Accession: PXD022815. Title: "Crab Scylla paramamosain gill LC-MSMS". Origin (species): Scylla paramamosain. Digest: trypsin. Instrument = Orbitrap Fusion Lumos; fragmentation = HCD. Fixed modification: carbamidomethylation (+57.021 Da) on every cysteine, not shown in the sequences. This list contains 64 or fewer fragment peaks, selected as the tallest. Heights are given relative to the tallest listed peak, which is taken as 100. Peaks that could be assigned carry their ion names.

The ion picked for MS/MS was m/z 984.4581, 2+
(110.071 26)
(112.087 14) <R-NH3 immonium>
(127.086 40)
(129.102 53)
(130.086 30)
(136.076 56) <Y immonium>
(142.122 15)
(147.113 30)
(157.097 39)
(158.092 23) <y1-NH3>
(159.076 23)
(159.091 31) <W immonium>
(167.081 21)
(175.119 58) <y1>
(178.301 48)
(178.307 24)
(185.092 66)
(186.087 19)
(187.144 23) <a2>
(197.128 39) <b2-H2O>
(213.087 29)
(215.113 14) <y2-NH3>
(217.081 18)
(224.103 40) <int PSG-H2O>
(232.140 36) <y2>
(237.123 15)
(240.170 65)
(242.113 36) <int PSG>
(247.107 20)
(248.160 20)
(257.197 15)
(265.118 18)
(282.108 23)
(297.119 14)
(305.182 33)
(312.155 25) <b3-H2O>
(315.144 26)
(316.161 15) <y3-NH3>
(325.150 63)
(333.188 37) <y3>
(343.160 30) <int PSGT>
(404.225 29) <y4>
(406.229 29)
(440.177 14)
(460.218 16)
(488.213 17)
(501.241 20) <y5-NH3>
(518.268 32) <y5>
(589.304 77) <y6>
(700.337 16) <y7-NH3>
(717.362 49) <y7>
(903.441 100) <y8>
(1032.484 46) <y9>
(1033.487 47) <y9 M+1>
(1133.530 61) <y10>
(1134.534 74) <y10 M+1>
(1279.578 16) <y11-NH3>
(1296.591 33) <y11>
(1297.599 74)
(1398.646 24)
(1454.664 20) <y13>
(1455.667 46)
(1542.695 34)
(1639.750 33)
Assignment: LTDPSGTYTEWQANATGR
Reliability: 99%
Other contenders: none close
Formula: C84H126N24O31; Calculated mass: 1966.9021 Da; Mass error: -0.2 ppm; Cleavages seen: 12 of 17; Peptide ends: one end was not made by the enzyme; Order taken from the database: L1-S5, G6-T7